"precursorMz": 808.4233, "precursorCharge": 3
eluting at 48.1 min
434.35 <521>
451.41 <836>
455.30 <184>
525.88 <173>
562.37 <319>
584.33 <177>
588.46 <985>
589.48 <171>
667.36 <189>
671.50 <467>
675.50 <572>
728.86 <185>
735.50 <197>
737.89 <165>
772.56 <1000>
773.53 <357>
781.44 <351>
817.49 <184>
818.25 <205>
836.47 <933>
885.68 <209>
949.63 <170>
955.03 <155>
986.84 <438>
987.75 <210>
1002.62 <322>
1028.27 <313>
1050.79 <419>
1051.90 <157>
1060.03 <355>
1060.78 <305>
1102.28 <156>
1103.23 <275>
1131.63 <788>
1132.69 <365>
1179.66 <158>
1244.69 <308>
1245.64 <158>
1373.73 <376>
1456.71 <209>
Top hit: [iTRAQ8plex]-EQLDPDELETITM[Oxidation]HK[iTRAQ8plex] (confidence 99%)
PTMs: an iTRAQ 8-plex tag on the N-terminus, oxidation on M13 and an iTRAQ 8-plex tag on K15 | Precursor error: -1.3 ppm | Measured neutral mass: 2422.248 Da | Order not fixed by the main ion series: P5-D6
Fragment annotation: 434.35 b(1) | 451.41 y(1) | 525.88 y(6)^2 | 562.37 b(2) | 588.46 y(2) | 589.48 y(2) 13C | 675.50 b(3) | 728.86 b(10)-18^2 | 735.50 y(3) | 737.89 b(10)^2 | 817.49 y(11)^2 | 836.47 y(4) | 949.63 y(5) | 986.84 b(14)^2 or y(14)-18^2 | 1002.62 b(6) | 1050.79 y(6) | 1051.90 y(6) 13C | 1131.63 b(7) | 1132.69 b(7) 13C | 1179.66 y(7) | 1244.69 b(8) | 1245.64 b(8) 13C | 1373.73 b(9) | 1456.71 b(10)-18

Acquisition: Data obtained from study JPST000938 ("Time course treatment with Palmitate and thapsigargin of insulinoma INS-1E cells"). The sample was obtained from Rattus rattus. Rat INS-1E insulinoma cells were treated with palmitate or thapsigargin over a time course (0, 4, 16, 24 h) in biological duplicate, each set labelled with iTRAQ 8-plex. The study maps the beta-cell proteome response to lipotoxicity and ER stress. The sample: material: INS-1E insulinoma cells; strain: INS-1E. The proteins underwent trypsin digestion. The peptide ions were fragmented by CID; the mass spectrometer was LTQ Orbitrap Velos. Fragment masses are of low resolution, good to about 0.5 m/z.